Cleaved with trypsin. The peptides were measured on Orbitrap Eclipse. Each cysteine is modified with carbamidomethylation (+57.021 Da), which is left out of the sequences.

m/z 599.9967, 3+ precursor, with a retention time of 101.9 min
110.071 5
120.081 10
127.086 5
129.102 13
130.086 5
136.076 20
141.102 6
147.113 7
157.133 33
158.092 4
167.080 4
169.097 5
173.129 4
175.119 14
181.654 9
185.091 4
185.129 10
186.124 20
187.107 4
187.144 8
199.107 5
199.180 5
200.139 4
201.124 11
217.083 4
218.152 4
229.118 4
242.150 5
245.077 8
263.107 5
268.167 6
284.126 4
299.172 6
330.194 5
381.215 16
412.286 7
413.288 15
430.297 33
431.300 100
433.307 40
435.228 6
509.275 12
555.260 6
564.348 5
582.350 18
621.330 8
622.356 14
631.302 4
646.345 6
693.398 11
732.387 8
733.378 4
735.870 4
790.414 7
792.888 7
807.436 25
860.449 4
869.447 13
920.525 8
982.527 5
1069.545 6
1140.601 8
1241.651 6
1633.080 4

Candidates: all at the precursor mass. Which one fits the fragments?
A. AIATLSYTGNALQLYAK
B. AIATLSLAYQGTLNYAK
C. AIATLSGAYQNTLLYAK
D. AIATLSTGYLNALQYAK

D

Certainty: 99%
Fragment assignments: 129.102 -> y1-H2O | 130.086 -> y1-NH3 | 136.076 -> imm Y | 147.113 -> y1 | 157.133 -> a2 | 185.129 -> b2 | 200.139 -> y2-H2O | 201.124 -> y2-NH3 | 218.152 -> y2 | 299.172 -> int(LNA) | 381.215 -> y3 | 509.275 -> y4 | 621.330 -> y11²⁺ | 622.356 -> y5 | 693.398 -> y6 | 790.414 -> y7-NH3 | 807.436 -> y7 | 860.449 -> b9-H2O | 920.525 -> y8 | 1140.601 -> y10 | 1241.651 -> y11